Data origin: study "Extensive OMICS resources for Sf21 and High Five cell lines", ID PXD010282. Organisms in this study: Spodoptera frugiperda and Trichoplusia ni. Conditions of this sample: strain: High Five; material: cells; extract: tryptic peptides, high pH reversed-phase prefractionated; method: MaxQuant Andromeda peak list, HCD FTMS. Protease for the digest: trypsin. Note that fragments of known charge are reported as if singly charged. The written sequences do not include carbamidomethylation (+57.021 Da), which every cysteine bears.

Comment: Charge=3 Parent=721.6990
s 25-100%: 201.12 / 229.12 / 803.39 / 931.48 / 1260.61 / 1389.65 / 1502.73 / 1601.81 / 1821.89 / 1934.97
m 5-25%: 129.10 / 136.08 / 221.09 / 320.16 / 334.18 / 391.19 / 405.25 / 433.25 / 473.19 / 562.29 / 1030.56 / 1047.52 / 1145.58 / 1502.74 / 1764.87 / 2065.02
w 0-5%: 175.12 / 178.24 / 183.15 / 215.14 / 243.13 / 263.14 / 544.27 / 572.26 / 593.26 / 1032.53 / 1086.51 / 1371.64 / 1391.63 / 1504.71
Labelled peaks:
* 175.12 = y1+
* 391.19 = y3+
* 593.26 = y5+
* 803.39 = y7+
* 931.48 = y8+
* 1030.56 = y9+
* 1145.58 = y10+
* 1260.61 = y11+
* 1389.65 = y12+
* 1502.73 = y13+
* 1601.81 = y14+
* 1764.87 = y15+
* 1821.89 = y16+
* 1934.97 = y17+
* 229.12 = b2+
* 562.29 = b5+
* 1371.64 = y12-H2O+
* 201.12 = a2+
* 215.14 = int(EL-CO)
* 221.09 = int(GY)
* 243.13 = int(EL)
* 263.14 = int(YV)
* 320.16 = int(GYV)
* 334.18 = int(LGY)
* 433.25 = int(LGYV)
* 473.19 = int(LEDD)
* 136.08 = Y immonium
Suggested sequence: VELGYVLEDDVKPLSDSER 99%
Molecular formula: C94H151N23O35 | Mass error: +0.4 ppm | Intensity explained: 89% | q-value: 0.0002 | Species: Trichoplusia ni | Observed mass: 2162.075 Da | Stretches of unproven order: V1-E2, P13-L14, S15-D16, S17-E18